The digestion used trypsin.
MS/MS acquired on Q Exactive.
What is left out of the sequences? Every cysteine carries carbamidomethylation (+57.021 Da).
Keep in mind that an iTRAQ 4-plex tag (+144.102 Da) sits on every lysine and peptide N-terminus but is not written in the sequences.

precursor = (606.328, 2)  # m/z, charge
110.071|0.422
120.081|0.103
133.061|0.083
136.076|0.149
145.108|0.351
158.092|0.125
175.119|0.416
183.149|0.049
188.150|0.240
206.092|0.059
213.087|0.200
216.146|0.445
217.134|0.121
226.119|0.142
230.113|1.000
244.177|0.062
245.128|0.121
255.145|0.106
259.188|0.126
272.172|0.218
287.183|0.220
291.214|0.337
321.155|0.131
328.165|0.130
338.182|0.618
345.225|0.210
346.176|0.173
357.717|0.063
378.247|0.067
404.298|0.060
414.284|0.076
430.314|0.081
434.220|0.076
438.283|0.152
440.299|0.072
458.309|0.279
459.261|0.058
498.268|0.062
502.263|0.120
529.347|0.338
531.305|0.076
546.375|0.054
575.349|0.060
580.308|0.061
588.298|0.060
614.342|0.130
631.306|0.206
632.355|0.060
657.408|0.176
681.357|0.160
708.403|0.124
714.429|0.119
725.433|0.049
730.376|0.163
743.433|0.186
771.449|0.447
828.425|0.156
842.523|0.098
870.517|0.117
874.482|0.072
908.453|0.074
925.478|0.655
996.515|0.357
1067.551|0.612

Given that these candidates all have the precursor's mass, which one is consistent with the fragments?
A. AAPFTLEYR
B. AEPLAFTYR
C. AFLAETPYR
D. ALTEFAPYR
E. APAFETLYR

AAPFTLEYR, labeled A. Match counts for b and y ions: 12 for A, 5 for B, 5 for C, 5 for D and 8 for E.

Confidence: secure, 99%
Labelled peaks: 925.478: y7 | 338.182: y2 | 216.146: b1 | 175.119: y1 | 996.515: y8 | 145.108: cleaved tag | 188.150: a1 | 287.183: b2 | 346.176: int. PFT | 681.357: y5 | 828.425: y6 | 136.076: imm Y | 321.155: y2-NH3 | 328.165: int. PFT-H2O | 614.342: b5-H2O | 259.188: a2 | 158.092: y1-NH3 | 120.081: imm F | 531.305: b4 | 908.453: y7-NH3 | 874.482: b7 | 580.308: y4 | 632.355: b5 | 459.261: int. PFTL